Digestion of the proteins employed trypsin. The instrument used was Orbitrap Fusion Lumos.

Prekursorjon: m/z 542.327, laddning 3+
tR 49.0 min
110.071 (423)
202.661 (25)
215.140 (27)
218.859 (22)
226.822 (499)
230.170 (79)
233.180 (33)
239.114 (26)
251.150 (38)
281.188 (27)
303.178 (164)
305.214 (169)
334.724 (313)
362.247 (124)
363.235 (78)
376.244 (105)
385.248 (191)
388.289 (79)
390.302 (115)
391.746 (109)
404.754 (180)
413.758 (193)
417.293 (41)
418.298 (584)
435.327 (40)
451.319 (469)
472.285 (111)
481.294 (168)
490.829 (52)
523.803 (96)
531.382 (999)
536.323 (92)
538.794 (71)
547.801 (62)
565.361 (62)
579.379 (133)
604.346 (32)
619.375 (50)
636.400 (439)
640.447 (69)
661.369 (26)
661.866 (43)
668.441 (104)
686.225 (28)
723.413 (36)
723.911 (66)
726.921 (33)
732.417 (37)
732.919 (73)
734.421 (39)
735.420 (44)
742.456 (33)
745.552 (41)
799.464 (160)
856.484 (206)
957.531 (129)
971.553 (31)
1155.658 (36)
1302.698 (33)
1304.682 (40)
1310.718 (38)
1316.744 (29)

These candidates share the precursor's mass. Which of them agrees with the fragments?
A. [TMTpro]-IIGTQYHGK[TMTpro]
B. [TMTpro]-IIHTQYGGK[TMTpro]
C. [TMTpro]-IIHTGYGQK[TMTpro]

C

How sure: firm, 99%
What each peak is:
imm H 110.071
internal HT 239.114
internal IH 251.150
tag ion 305.214
b3²⁺ 334.724
b4-H2O²⁺ 376.244
b4²⁺ 385.248
a1 390.302
b5-H2O²⁺ 404.754
b5²⁺ 413.758
b1 418.298
y1 451.319
b7²⁺ 523.803
b2 531.382
p-H2O³⁺ 536.323
y7-H2O²⁺ 538.794
y7²⁺ 547.801
y2 579.379
y8²⁺ 604.346
y3-NH3 619.375
y3 636.400
a3 640.447
b3 668.441
y4 799.464
y5 856.484
y6 957.531